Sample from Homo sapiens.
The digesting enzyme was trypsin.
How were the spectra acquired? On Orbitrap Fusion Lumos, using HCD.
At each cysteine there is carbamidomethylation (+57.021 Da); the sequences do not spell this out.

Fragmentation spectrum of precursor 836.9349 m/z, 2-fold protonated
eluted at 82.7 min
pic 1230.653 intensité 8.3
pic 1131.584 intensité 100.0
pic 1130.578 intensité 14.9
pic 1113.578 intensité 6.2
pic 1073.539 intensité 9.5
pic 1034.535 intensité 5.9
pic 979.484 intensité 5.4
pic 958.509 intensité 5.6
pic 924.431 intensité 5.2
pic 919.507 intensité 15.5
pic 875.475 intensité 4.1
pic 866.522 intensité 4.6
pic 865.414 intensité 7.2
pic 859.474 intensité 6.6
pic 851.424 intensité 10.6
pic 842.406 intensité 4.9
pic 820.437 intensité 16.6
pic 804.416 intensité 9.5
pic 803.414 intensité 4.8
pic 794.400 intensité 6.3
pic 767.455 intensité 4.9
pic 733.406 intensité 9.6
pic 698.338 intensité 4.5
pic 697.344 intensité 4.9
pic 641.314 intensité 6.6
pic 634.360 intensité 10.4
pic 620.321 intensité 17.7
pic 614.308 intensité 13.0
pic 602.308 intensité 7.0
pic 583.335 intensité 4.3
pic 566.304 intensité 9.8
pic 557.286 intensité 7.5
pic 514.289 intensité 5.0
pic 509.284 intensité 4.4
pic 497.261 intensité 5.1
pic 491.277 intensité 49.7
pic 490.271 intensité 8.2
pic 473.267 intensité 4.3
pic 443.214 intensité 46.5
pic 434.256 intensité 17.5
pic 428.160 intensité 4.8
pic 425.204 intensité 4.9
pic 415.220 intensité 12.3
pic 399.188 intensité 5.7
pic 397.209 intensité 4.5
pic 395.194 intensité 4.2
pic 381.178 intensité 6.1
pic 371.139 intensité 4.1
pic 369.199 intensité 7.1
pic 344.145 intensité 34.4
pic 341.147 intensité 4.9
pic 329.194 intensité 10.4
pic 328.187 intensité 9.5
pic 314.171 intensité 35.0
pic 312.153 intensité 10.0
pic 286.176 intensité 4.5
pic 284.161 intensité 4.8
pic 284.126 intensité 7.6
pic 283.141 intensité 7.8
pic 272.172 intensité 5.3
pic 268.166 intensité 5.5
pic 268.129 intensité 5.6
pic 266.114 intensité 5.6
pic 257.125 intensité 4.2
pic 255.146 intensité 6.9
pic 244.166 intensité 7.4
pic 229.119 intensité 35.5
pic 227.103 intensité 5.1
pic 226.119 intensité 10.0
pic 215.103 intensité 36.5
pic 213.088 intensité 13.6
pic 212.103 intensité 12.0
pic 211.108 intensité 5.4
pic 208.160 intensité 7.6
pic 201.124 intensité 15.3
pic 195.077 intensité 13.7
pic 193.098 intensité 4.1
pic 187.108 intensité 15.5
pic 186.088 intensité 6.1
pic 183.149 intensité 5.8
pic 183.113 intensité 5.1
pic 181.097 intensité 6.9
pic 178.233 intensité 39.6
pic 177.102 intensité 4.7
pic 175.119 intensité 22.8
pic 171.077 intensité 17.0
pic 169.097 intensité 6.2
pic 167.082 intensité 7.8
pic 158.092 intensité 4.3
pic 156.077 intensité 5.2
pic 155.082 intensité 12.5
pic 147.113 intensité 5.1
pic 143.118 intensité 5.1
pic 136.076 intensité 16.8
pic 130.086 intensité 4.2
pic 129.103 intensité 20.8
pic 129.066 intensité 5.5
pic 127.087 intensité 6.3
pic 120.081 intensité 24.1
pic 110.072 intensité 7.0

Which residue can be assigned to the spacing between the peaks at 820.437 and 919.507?
For a gap of 99.070, the match is valine (V), with residue mass 99.068.

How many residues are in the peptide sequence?
Peptide length = 16 residues.

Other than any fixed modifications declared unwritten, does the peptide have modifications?
Yes. Modification entry: a SILAC label on K16.

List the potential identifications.
VDVEVPDVSLEGPEGK[Label:2H(4)]
Reliability: 99%

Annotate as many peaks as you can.
1131.584 is y11 | 491.277 is y5 | 443.214 is b4 | 215.103 is b2 | 314.171 is b3 | 344.145 is internal-DVE | 620.321 is y6 | 434.256 is y4 | 820.437 is y8 | 187.108 is a2 | 919.507 is y9 | 415.220 is a4 | 733.406 is y7 | 328.187 is internal-VEV | 1230.653 is y12 | 208.160 is y2 | 284.126 is internal-EGP | 557.286 is y11-H2O++ | 602.308 is y6-H2O | 641.314 is internal-PDVSLE | 1113.578 is y11-H2O | 1034.535 is y10 | 399.188 is internal-PDVS | 266.114 is internal-EGP-H2O | 425.204 is b4-H2O | 341.147 is internal-GPEG | 803.414 is y8-NH3 | 286.176 is a3 | 397.209 is internal-LEGP | 473.267 is y5-H2O

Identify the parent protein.
Neuroblast differentiation-associated protein AHNAK (AHNAK, Q09666), residues 1290 to 1305.

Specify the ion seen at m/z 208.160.
The peak at m/z 208.160 belongs to y2, i.e. the last 2 residues (GK), charge 1+.

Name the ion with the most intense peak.
Ion y11 is the peak at m/z 1131.584: the last 11 residues (PDVSLEGPEGK), charge 1+.